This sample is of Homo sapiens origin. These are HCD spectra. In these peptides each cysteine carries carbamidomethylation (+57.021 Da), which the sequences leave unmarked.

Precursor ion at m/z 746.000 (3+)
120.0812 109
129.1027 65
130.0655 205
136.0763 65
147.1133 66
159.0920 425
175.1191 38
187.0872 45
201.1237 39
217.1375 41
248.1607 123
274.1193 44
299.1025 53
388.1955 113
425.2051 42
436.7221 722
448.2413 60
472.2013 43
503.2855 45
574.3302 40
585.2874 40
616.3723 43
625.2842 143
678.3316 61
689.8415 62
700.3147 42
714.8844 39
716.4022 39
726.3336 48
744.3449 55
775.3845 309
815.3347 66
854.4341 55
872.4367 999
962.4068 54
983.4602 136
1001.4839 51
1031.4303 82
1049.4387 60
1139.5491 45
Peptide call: LN(+0.98)GAEVDDFSWEPPTEAETK - 0.99
Mods: deamidation on N2; Formula: C98H142N22O38; Source protein: Protein ZNRD2 (ZNRD2, O60232); Protein positions: 3-22; Species: Homo sapiens; Observed mass: 2234.978 Da; Order taken from the database: L1-V6, T15-E16, A17-E18
Peaks accounted for: {"y1": 147.1133, "y2": 248.1607, "y4": 448.2413, "y6": 678.3316, "y7": 775.3845, "y7(2+)": 388.1955, "y8": 872.4367, "y8(2+)": 436.7221, "y9": 1001.4839, "b6": 585.2874, "b7": 700.3147, "b8": 815.3347, "b9": 962.4068, "b10": 1049.4387, "y1-H2O": 129.1027, "y8-H2O": 854.4341, "y9-H2O": 983.4602, "b10-H2O": 1031.4303, "a2": 201.1237, "SW internal": 274.1193, "EPPT internal": 425.2051, "PPTEAE internal": 625.2842, "F immonium": 120.0812, "W immonium": 159.0920}